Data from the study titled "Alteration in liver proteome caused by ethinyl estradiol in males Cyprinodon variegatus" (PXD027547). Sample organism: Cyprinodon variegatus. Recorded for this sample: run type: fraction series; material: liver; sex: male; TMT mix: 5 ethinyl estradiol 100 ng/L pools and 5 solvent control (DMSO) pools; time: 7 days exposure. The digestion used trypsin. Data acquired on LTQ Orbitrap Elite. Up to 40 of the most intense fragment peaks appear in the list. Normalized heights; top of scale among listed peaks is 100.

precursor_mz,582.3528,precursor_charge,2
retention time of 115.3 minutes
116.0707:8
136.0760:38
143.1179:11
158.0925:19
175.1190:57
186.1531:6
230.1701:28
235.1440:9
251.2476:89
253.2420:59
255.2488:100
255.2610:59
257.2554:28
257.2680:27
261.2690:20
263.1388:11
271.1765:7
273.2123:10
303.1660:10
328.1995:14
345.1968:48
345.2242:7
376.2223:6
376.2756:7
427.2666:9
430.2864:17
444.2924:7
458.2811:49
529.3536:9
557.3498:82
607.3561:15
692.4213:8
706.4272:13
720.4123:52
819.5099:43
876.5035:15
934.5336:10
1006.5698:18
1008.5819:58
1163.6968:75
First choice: [+229.1629]-DLVYVGLR (prob. 99%)
Modified residues: a TMT 6/10/11-plex tag on the N-terminus; Molecular formula: C51[13C]4H91N12[15N]O14; Calculated mass: 1162.6913 Da; Error: -0.2 ppm; Bonds covered: 7 of 7; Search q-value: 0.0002; Precursor neutral mass: 1162.691 Da
Ion assignments:
- 175.12: y1
- 345.22: y3
- 444.29: y4
- 607.36: y5
- 706.43: y6
- 819.51: y7
- 345.20: b1
- 458.28: b2
- 557.35: b3
- 720.41: b4
- 876.50: b6
- 158.09: y1-NH3
- 271.18: y2-NH3
- 328.20: y3-NH3
- 427.27: y4-NH3
- 430.29: a2
- 529.35: a3
- 692.42: a4
- 1163.70: prec
- 235.14: internal VY-CO
- 263.14: internal VY
- 376.22: internal LVY
- 136.08: Imm-Y
- 230.17: tag ion